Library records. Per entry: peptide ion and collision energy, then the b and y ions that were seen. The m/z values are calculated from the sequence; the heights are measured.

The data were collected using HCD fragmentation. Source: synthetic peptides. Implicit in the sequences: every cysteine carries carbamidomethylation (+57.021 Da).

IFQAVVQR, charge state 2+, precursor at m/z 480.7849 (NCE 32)
- 175.119 | 14 [y1]
- 251.161 | 2 [y4²⁺]
- 261.160 | 19 [b2]
- 303.178 | 14 [y2]
- 350.709 | 2 [y6²⁺]
- 389.218 | 9 [b3]
- 402.246 | 29 [y3]
- 424.243 | 2 [y7²⁺]
- 460.255 | 3 [b4]
- 501.314 | 32 [y4]
- 572.352 | 88 [y5]
- 700.410 | 100 [y6]
- 847.478 | 24 [y7]

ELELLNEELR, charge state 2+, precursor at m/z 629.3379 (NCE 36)
- 175.119 | 21 [y1]
- 243.134 | 43 [b2]
- 288.203 | 28 [y2]
- 372.177 | 22 [b3]
- 417.246 | 17 [y3]
- 485.261 | 3 [b4]
- 546.288 | 19 [y4]
- 660.331 | 100 [y5]
- 773.415 | 98 [y6]
- 886.499 | 65 [y7]
- 1015.542 | 61 [y8]
- 1128.626 | 2 [y9]

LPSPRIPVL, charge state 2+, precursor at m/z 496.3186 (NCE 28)
- 132.102 | 10 [y1]
- 211.144 | 11 [b2]
- 276.169 | 2 [b5²⁺]
- 298.176 | 5 [b3]
- 328.223 | 4 [y3]
- 332.711 | 2 [b6²⁺]
- 347.734 | 2 [y6²⁺]
- 381.237 | 8 [b7²⁺]
- 391.250 | 1 [y7²⁺]
- 430.771 | 14 [b8²⁺]
- 439.777 | 100 [y8²⁺]
- 551.330 | 3 [b5]
- 664.414 | 7 [b6]
- 694.461 | 30 [y6]
- 781.493 | 43 [y7]
- 860.535 | 11 [b8]
- 878.546 | 22 [y8]

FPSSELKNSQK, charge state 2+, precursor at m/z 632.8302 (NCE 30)
- 147.113 | 11 [y1]
- 245.128 | 14 [b2]
- 275.171 | 3 [y2]
- 332.160 | 5 [b3]
- 362.203 | 3 [y3]
- 467.254 | 4 [y8²⁺]
- 476.246 | 8 [y4]
- 510.770 | 13 [y9²⁺]
- 548.235 | 3 [b5]
- 559.296 | 100 [y10²⁺]
- 604.341 | 7 [y5]
- 661.319 | 3 [b6]
- 717.425 | 9 [y6]
- 789.414 | 3 [b7]
- 846.468 | 6 [y7]
- 933.500 | 12 [y8]
- 990.489 | 3 [b9]
- 1020.532 | 40 [y9]
- 1117.585 | 6 [y10]
- 1118.548 | 9 [b10]

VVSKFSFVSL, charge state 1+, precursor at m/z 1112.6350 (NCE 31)
- 199.144 | 30 [b2]
- 286.176 | 18 [b3]
- 414.271 | 37 [b4]
- 561.340 | 100 [b5]
- 648.372 | 60 [b6]
- 795.440 | 73 [b7]
- 827.466 | 18 [y7]
- 894.508 | 79 [b8]
- 914.498 | 25 [y8]
- 981.540 | 14 [b9]

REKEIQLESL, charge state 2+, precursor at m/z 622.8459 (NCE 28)
- 132.102 | 21 [y1]
- 219.134 | 68 [y2]
- 286.151 | 7 [b2]
- 328.690 | 3 [b5²⁺]
- 348.177 | 14 [y3]
- 392.719 | 16 [b6²⁺]
- 414.246 | 7 [b3]
- 449.261 | 38 [b7²⁺]
- 461.261 | 10 [y4]
- 513.783 | 100 [b8²⁺]
- 543.289 | 29 [b4]
- 557.299 | 67 [b9²⁺]
- 589.319 | 6 [y5]
- 656.373 | 28 [b5]
- 702.403 | 2 [y6]
- 784.431 | 45 [b6]
- 897.515 | 32 [b7]
- 1026.558 | 37 [b8]
- 1113.590 | 3 [b9]

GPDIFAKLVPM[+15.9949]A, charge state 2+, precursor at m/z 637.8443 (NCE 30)
- 155.081 | 5 [b2]
- 237.090 | 10 [y2]
- 270.108 | 34 [b3]
- 334.143 | 100 [y3]
- 383.193 | 7 [b4]
- 433.212 | 4 [y4]
- 519.803 | 1 [b10²⁺]
- 530.261 | 3 [b5]
- 601.298 | 4 [b6]
- 674.391 | 3 [y6]
- 729.393 | 3 [b7]
- 745.428 | 6 [y7]
- 842.477 | 8 [b8]
- 892.496 | 10 [y8]
- 941.545 | 24 [b9]
- 1005.580 | 1 [y9]
- 1120.607 | 1 [y10]

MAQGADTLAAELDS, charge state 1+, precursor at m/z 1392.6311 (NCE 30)
- 203.085 | 14 [b2]
- 331.143 | 74 [b3]
- 388.165 | 34 [b4]
- 459.202 | 55 [b5]
- 574.229 | 53 [b6]
- 675.277 | 100 [b7]
- 788.361 | 77 [b8]
- 859.398 | 86 [b9]
- 930.435 | 51 [b10]
- 1059.478 | 48 [b11]

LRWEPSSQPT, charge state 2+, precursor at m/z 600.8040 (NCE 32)
- 120.066 | 5 [y1]
- 217.118 | 100 [y2]
- 270.192 | 3 [b2]
- 341.687 | 4 [b5²⁺]
- 385.203 | 5 [b6²⁺]
- 428.719 | 1 [b7²⁺]
- 456.272 | 1 [b3]
- 585.314 | 27 [b4]
- 616.294 | 2 [y6]
- 682.367 | 2 [b5]
- 769.399 | 11 [b6]
- 856.431 | 15 [b7]
- 984.490 | 71 [b8]

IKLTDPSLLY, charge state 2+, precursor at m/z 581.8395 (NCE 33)
- 182.081 | 68 [y1]
- 242.186 | 4 [b2]
- 295.165 | 28 [y2]
- 355.270 | 2 [b3]
- 378.219 | 2 [b7²⁺]
- 408.249 | 2 [y3]
- 434.761 | 6 [b8²⁺]
- 491.303 | 2 [b9²⁺]
- 571.345 | 17 [b5]
- 592.334 | 4 [y5]
- 668.398 | 6 [b6]
- 755.430 | 31 [b7]
- 868.514 | 100 [b8]
- 981.598 | 23 [b9]
- 1049.588 | 5 [y9]

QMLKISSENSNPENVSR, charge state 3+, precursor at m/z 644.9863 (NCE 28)
- 175.119 | 2 [y1]
- 260.106 | 3 [b2]
- 262.151 | 5 [y2]
- 351.182 | 49 [y6²⁺]
- 361.219 | 3 [y3]
- 373.190 | 2 [b3]
- 408.204 | 4 [y7²⁺]
- 475.262 | 12 [y4]
- 516.263 | 2 [b9²⁺]
- 559.779 | 3 [b10²⁺]
- 604.305 | 10 [y5]
- 616.801 | 2 [b11²⁺]
- 701.358 | 100 [y6]
- 780.884 | 1 [y14²⁺]
- 815.401 | 13 [y7]
- 837.426 | 4 [y15²⁺]
- 902.433 | 8 [y8]
- 917.476 | 3 [b8]
- 1016.476 | 3 [y9]
- 1031.519 | 2 [b9]
- 1118.551 | 3 [b10]
- 1232.594 | 3 [b11]